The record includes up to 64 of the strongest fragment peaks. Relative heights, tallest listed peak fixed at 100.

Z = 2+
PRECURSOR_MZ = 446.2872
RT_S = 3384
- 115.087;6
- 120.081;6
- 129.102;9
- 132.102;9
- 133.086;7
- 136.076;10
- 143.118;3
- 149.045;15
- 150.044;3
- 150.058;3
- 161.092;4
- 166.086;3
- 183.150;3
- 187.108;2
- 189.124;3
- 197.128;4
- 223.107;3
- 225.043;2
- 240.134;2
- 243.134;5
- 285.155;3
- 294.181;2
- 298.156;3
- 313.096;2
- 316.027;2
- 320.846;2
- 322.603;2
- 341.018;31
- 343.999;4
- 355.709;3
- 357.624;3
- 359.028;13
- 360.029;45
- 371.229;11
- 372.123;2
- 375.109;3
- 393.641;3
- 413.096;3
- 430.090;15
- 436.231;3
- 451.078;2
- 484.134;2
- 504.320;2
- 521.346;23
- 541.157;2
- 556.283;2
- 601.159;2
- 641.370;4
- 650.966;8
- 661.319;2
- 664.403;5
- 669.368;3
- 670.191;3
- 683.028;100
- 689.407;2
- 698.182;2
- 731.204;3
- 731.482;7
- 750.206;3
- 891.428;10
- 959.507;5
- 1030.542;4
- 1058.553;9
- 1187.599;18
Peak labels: y2 = 161.092, y4 = 371.229, b5-NH3 = 504.320, b5 = 521.346, y7 = 664.403, b7 = 731.482
Possible peptides:
  KVPPVPLAA, fairly confident, 90%
PTMs: none | Formula: C43H74N10O10 | Calculated monoisotopic mass: 890.5589 Da | Mass error: +1.0 ppm | Explained intensity: 11% | Bonds covered: 3 of 8 | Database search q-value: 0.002 | From protein: Tyrosine-protein kinase receptor Tie-1 (TIE1, P35590) | Protein positions: 444-452 | Taxon: Homo sapiens | Neutral mass: 890.560 Da

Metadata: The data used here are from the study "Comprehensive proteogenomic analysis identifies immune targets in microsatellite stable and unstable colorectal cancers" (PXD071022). Taxon: Homo sapiens. Conditions of this sample: material: primary tumor tissue (colon); clinical group: colorectal adenocarcinoma; extract: HLA class I peptides (W6/32 immunoprecipitation). No digest: the peptides were measured without adding a protease. Spectra were acquired on Orbitrap Ascend.